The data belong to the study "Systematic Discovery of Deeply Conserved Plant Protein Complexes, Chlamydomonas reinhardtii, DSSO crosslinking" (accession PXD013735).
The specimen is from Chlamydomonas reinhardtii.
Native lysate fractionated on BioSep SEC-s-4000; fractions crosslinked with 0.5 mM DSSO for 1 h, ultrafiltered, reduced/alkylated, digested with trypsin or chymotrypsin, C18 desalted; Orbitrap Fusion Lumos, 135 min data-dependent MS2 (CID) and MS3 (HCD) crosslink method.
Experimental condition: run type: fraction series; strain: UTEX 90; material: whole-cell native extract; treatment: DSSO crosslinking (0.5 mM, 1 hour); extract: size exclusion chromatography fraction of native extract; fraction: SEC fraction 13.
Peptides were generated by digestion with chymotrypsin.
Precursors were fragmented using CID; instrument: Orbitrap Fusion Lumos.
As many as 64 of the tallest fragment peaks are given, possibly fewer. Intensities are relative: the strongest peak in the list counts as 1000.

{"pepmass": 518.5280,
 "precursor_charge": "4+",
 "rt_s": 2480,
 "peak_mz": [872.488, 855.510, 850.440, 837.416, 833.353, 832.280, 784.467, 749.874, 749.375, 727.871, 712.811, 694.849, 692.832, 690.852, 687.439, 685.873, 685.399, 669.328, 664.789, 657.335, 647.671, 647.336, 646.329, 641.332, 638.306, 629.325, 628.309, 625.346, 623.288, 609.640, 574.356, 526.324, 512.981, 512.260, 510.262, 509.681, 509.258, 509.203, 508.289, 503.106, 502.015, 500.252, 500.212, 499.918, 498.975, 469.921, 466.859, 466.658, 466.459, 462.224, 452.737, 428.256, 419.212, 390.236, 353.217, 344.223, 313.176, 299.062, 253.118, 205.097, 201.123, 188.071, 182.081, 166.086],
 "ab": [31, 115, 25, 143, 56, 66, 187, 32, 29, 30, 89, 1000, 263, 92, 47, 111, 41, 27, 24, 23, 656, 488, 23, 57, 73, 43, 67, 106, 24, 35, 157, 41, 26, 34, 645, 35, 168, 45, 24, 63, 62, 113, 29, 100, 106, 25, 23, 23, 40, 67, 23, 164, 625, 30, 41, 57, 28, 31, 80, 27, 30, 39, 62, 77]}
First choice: DNNRQTRLEGAEINKSLL (90%)
PTMs: none | Calculated monoisotopic mass: 2070.0818 Da | Bond coverage: 5 of 17 | Measured neutral mass: 2070.083 Da
Peak assignments:
344.223 y(6)^2
419.212 b(11)^3
462.224 b(12)^3
499.918 b(13)^3
500.252 b(13)^3+i
574.356 y(5)
609.640 b(16)^3
628.309 b(11)^2
647.336 b(17)^3
647.671 b(17)^3+i
687.439 y(6)
692.832 b(12)^2
749.375 b(13)^2
749.874 b(13)^2+i